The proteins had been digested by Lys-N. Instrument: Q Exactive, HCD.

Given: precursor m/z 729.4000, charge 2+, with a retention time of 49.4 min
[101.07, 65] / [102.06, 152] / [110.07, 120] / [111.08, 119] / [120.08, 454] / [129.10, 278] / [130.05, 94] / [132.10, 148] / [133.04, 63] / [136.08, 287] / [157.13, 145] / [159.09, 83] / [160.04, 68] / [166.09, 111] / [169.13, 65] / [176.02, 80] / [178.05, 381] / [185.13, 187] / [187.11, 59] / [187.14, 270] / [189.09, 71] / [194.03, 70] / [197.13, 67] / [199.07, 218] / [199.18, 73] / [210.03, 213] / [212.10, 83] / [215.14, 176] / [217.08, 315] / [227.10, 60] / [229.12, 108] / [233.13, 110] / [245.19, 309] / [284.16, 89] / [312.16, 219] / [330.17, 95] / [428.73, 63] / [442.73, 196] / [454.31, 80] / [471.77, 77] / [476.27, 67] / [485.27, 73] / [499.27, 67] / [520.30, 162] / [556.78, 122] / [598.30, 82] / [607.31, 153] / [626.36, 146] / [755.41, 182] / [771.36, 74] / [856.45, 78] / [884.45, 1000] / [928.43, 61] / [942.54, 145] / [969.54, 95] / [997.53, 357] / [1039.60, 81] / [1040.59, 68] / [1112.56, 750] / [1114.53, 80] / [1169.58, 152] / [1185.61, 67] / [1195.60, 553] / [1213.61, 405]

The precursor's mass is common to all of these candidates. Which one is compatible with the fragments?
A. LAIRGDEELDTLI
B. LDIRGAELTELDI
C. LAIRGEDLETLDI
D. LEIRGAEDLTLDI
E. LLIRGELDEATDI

A.

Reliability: high
Peaks accounted for: 884.45 (b8), 1112.56 (b10), 1195.60 (b11-H2O), 1213.61 (b11), 997.53 (b9), 217.08 (internal DT), 245.19 (y2), 187.14 (internal TL-CO), 312.16 (internal LDT-H2O), 199.07 (internal DT-H2O), 442.73 (b8 2+), 185.13 (b2), 755.41 (b7), 215.14 (internal TL), 607.31 (b11 2+), 102.06 (immonium E), 132.10 (y1), 626.36 (b6), 157.13 (a2), 556.78 (b10 2+), 229.12 (internal LD), 330.17 (internal LDT), 969.54 (a9), 598.30 (b11-H2O 2+), 454.31 (b4), 856.45 (a8), 189.09 (internal DT-CO), 197.13 (internal TL-H2O), 1185.61 (a11), 499.27 (b9 2+)